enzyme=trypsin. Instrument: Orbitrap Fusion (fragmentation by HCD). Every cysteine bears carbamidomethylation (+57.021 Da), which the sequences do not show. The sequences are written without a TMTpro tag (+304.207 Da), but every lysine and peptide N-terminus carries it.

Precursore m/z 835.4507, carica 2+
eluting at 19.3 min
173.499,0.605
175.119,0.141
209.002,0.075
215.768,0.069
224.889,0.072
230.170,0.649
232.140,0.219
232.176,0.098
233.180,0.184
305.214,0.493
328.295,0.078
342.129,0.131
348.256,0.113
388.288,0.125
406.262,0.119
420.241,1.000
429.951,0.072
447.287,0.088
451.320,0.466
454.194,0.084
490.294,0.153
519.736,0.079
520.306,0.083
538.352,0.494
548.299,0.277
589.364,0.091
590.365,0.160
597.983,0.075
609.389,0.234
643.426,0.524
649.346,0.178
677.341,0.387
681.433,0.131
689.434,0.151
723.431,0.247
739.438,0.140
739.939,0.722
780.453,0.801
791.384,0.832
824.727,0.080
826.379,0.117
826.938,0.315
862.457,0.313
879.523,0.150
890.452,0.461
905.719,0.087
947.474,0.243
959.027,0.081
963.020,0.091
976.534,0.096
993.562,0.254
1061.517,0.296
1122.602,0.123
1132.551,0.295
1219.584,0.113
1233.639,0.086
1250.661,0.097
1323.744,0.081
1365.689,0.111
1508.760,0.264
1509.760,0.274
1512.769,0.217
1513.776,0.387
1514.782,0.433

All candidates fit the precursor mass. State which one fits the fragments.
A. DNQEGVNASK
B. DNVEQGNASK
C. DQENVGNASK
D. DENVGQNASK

C, peptide DQENVGNASK. b and y ions matched: 12 for A, 12 for B, 18 for C and 10 for D.

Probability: 99%
Interpreted peaks: 305.214 (cleaved tag), 420.241 (b1), 451.320 (y1), 520.306 (a2), 538.352 (y2), 548.299 (b2), 609.389 (y3), 649.346 (a3), 677.341 (b3), 723.431 (y4), 780.453 (y5), 791.384 (b4), 826.938 (precursor-NH3++), 862.457 (a5), 879.523 (y6), 890.452 (b5), 947.474 (b6), 976.534 (y7-NH3), 993.562 (y7), 1061.517 (b7), 1122.602 (y8), 1132.551 (b8), 1219.584 (b9), 1233.639 (y9-NH3), 1250.661 (y9)